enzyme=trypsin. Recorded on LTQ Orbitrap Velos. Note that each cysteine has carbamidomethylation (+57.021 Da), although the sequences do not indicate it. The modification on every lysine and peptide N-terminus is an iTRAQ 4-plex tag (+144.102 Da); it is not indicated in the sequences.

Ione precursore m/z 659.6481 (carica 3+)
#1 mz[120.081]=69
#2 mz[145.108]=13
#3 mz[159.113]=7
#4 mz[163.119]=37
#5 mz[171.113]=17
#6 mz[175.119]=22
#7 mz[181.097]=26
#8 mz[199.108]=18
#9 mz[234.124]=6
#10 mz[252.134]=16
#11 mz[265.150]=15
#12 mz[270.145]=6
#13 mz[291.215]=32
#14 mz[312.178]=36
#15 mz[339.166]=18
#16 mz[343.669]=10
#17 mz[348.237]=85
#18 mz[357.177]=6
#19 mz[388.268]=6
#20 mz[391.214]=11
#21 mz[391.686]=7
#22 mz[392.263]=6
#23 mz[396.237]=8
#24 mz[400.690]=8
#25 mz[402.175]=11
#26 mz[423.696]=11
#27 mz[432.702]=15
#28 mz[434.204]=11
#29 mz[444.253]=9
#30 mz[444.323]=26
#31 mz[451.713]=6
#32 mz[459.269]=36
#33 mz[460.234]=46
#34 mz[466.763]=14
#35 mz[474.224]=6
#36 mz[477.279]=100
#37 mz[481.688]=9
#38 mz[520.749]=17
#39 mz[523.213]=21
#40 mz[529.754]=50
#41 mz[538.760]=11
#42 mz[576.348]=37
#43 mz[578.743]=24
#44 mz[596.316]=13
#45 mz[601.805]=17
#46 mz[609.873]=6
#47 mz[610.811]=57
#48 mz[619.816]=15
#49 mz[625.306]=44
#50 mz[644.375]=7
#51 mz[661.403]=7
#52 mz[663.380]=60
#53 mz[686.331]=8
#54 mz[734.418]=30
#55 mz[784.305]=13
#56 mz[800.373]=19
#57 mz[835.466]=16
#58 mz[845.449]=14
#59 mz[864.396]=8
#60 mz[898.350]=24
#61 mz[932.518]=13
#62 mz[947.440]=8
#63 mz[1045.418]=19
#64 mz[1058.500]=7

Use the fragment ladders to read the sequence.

The precursor at m/z 659.6481 with charge 3+ has a neutral mass of 1975.922 Da.

In the y series, reading runs from the C-terminus and begins at water plus a proton (19.018):
y1 291.215: +272.197 = K(+144.10)
y2 348.237: +57.022 = G
y3 477.279: +129.042 = E
y4 576.348: +99.069 = V
y5 663.380: +87.032 = S
y6 734.418: +71.038 = A
y7 835.466: +101.048 = T
y8 932.518: +97.052 = P
MH+ - last y ion: 1044.41 = a gap that this step does not resolve

Beginning at a proton (1.007), read the b ions from the N-terminus:
b2 391.214: +390.207 = a gap that could be M(+15.99) + V, after taking off the terminal +144.10
b(n) 784.305: +393.091 = a gap that this step does not resolve
b(n) 898.350: +114.045 = N
b(n) 1045.418: +147.068 = F

These singly charged ions give only part of the sequence: [gap 390.207][gap 393.091]NFPTASVEGK.

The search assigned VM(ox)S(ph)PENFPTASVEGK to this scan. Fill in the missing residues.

(itraq4)-VM(ox) accounts for the 390.207 gap (calc. 390.206).
S(ph)PE accounts for the 393.091 gap (calc. 393.094).
Calculated mass 1975.921 Da; observed 1975.922 Da.

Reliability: firm, 99%
Explained peaks: 477.279 = y3, 348.237 = y2, 120.081 = imm(F), 663.380 = y5, 460.234 = b3-H3PO4, 576.348 = y4, 459.269 = y3-H2O, 291.215 = y1, 734.418 = y6, 181.097 = int PT-H2O, 898.350 = b6, 800.373 = b6-H3PO4, 1045.418 = b7, 199.108 = int PT, 171.113 = int PT-CO, 835.466 = y7, 252.134 = int PTA-H2O, 466.763 = y8(2+), 784.305 = b5, 145.108 = cleaved tag, 932.518 = y8, 391.214 = b2, 947.440 = b7-H3PO4, 686.331 = b5-H3PO4, 270.145 = int PTA, 357.177 = int PTAS